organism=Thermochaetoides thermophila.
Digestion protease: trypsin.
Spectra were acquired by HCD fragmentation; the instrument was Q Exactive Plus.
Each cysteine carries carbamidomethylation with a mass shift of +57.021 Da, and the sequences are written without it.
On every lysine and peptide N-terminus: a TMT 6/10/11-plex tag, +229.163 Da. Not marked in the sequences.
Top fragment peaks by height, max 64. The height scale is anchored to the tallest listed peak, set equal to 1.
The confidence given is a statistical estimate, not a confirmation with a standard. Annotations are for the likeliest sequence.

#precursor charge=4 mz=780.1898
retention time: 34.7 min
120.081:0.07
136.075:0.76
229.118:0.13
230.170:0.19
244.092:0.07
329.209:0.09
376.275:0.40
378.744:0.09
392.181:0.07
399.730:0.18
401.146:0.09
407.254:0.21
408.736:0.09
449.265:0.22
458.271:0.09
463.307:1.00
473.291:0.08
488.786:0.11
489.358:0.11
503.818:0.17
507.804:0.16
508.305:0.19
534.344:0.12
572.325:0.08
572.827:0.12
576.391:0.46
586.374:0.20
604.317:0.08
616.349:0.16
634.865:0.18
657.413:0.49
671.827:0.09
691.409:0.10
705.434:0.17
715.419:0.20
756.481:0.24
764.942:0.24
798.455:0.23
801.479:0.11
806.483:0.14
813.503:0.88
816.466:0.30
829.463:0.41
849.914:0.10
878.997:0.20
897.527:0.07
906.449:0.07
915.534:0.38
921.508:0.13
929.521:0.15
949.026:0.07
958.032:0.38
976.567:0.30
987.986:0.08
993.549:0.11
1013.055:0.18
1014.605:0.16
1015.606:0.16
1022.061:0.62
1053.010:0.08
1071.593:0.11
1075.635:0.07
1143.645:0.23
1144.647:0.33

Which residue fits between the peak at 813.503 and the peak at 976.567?
A gap of 163.064 fits tyrosine (Y), residue mass 163.063.

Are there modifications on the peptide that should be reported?
No, none.

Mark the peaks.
{"376.275": "y1 +K", "534.344": "y3 +TG", "503.818": "y5²⁺ +KD", "634.865": "y7²⁺ +FD", "691.409": "y8²⁺ +I", "764.942": "y9²⁺ +F", "829.463": "y10²⁺ +E", "878.997": "y11²⁺ +V", "929.521": "y12²⁺ +T", "958.032": "y13²⁺ +G", "993.549": "y14²⁺ +A", "1022.061": "y15²⁺ +G", "1071.593": "y16²⁺ +V", "473.291": "b3 +TAA", "586.374": "b4 +L", "657.413": "b5 +A", "756.481": "b6 +V", "813.503": "b7 +G", "976.567": "b8 +Y", "1075.635": "b9 +V", "949.026": "y13-H2O²⁺", "1013.055": "y15-H2O²⁺", "229.118": "int. VE", "120.081": "imm F", "136.075": "imm Y", "230.170": "intact tag"}

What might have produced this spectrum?
TAALAVGYVGAGTVEFIFDKDTGK (confident)

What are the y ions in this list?
y1, y3, y5, y7, y8, y9, y10, y11, y12, y13, y14, y15 and y16.

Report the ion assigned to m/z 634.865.
The peak at m/z 634.865 belongs to y7²⁺, i.e. the last 7 residues (FDKDTGK), charge 2+.

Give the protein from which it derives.
Acetyl-CoA hydrolase (CTHT_0015140, G0S1X1, Chaetomium thermophilum), residues 953 to 976.

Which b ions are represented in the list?
b3, b4, b5, b6, b7, b8 and b9.